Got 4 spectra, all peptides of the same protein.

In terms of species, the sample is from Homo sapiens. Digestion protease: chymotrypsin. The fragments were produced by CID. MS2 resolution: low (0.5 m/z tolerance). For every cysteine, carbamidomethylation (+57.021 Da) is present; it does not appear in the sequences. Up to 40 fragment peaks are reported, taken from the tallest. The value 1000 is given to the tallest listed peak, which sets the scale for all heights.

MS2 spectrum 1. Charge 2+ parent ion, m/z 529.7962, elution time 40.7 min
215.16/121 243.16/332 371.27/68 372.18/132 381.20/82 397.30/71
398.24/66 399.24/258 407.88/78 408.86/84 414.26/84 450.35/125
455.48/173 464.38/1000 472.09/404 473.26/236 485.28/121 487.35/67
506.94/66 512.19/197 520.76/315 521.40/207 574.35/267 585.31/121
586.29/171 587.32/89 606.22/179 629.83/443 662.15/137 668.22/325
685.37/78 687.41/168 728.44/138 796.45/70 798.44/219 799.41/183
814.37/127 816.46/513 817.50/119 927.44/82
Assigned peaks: 215.16 -> a2 | 243.16 -> b2 | 372.18 -> b3 | 408.86 -> y7^2 | 464.38 -> b8^2 or y8-H2O^2 | 485.28 -> b4 | 487.35 -> y4 | 520.76 -> p-H2O^2 | 574.35 -> y5 | 687.41 -> y6 | 728.44 -> b6 | 798.44 -> y7-H2O | 816.46 -> y7 | 817.50 -> y7 M+1 | 927.44 -> b8
Best hit: LEEISRAQL
Reliability: 0.99
Could also be: none close

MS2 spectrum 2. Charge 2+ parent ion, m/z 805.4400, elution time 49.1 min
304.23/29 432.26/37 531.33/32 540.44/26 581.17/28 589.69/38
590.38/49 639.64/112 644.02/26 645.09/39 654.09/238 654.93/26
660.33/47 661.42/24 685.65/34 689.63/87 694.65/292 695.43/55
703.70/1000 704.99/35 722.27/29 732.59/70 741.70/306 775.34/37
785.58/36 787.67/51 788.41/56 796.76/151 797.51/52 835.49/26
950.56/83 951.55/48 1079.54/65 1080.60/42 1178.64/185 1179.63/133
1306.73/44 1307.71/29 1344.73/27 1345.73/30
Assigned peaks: 304.23 -> y2 | 432.26 -> y3 | 531.33 -> y4 | 654.09 -> b11^2 | 660.33 -> y5 | 661.42 -> y5 M+1 | 703.70 -> b12^2 | 722.27 -> b6 | 741.70 -> y12^2 | 775.34 -> y6 | 796.76 -> p-H2O^2 | 835.49 -> b7 | 950.56 -> b8 | 951.55 -> b8 M+1 | 1079.54 -> b9 | 1080.60 -> b9 M+1 | 1178.64 -> b10 | 1179.63 -> b10 M+1 | 1306.73 -> b11 | 1307.71 -> b11 M+1 | 1344.73 -> y11
Best hit: KHTLNQIDEVKVW
Reliability: 0.99
Could also be: none close

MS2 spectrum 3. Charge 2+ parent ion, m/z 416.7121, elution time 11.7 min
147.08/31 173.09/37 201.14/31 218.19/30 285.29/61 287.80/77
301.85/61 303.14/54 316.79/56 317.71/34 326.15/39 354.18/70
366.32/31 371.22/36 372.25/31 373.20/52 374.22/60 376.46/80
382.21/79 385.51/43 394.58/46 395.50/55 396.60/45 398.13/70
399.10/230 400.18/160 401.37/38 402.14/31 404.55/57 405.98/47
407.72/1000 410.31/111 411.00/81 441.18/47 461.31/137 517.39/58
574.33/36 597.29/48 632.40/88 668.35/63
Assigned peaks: 147.08 -> y1 | 201.14 -> y2-NH3 | 218.19 -> y2 | 354.18 -> b3-H2O | 374.22 -> y3 | 407.72 -> p-H2O^2 | 441.18 -> b4-H2O | 461.31 -> y4 | 574.33 -> y5 | 597.29 -> b5-H2O | 668.35 -> b6-H2O
Best hit: EEISRAQ
Reliability: 0.99
Could also be: none close

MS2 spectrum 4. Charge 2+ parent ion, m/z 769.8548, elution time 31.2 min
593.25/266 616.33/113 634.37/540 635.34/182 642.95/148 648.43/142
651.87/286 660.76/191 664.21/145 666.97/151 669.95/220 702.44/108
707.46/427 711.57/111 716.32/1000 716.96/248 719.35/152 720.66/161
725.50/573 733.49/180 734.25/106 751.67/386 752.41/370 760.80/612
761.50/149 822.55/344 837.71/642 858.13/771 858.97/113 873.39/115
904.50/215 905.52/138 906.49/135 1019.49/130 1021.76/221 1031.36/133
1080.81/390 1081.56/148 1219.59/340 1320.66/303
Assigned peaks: 648.43 -> y6 | 669.95 -> y13^2 | 702.44 -> y7-NH3 | 719.35 -> y7 | 725.50 -> b14^2 | 760.80 -> p-H2O^2 | 873.39 -> b9-H2O | 1019.49 -> b10 | 1219.59 -> b12 | 1320.66 -> b13
Best hit: TVSGTDCVAKEATEA
Reliability: 0.99
Could also be: none close

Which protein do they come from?
Alpha-2-HS-glycoprotein (AHSG, P02765).

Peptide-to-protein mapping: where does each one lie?
KHTLNQIDEVKVW (57-69), LEEISRAQL (182-190), EEISRAQ (183-189), TVSGTDCVAKEATEA (202-216).

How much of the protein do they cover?
37 of 367 amino acid residues (10%).